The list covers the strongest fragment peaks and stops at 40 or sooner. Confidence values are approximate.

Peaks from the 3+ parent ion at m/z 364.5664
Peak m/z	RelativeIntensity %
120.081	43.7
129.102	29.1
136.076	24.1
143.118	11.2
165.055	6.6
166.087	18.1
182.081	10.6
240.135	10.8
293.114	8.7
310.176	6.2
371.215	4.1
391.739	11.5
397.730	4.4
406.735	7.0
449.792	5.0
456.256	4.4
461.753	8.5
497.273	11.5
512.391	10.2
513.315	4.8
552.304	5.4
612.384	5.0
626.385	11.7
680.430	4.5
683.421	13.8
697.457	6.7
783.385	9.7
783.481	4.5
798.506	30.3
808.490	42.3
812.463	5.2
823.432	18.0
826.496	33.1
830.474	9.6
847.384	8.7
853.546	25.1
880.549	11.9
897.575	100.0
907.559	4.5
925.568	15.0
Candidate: AKKVLLEKY, probability 90%
Chemical formula: C52H90N12O13; Error: +2.1 ppm; Matched intensity: 8%; Bond coverage: 3 of 8; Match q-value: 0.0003; From protein: Signal peptidase complex subunit 2 (SPCS2, Q15005); Position in protein: 64-72; Species: Homo sapiens; Neutral mass: 1090.677 Da
Ions assigned:
136.076	imm. Y
182.081	y1
310.176	y2
552.304	y4

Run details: The sample originates from Homo sapiens. No protease was used to prepare these peptides. Data were collected on Orbitrap Ascend.